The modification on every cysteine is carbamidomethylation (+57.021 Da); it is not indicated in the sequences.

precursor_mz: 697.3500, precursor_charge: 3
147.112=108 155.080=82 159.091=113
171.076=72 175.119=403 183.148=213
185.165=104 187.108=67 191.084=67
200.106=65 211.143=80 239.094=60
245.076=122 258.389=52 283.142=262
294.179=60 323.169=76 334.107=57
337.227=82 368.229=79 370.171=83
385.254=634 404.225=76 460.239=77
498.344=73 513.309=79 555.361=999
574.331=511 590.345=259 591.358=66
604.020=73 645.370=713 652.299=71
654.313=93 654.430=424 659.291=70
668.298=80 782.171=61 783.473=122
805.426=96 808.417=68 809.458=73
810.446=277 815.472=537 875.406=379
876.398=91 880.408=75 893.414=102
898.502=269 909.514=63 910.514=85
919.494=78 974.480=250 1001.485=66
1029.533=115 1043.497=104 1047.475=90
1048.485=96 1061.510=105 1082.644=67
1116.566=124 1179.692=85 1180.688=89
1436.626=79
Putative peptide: KSTQDLSDVSMDEVGIPLR
Estimated probability: 0.99
Chemical formula: C87H148N24O33S; Precursor error: -3.8 ppm; Protein: Sorbin and SH3 domain-containing protein 1 (SORBS1, Q9BX66)
Fragment ions: [(555.361, "y5"), (385.254, "y3"), (654.430, "y6"), (175.119, "y1"), (875.406, "b8"), (898.502, "y8"), (974.480, "b9"), (183.148, "IP-CO internal"), (1116.566, "y10"), (783.473, "y7"), (245.076, "DE internal"), (1029.533, "y9"), (1061.510, "b10"), (1043.497, "b10-H2O"), (893.414, "b17-NH3²⁺"), (211.143, "IP internal"), (1436.626, "b13"), (368.229, "y3-NH3"), (498.344, "y4"), (187.108, "VS internal"), (334.107, "SMD internal")]

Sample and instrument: The analysed material came from Homo sapiens. Experimental condition: material: saphenous vein tissue; clinical group: varicose vein; extract: 4 M guanidine hydrochloride extract. Fragmentation by HCD.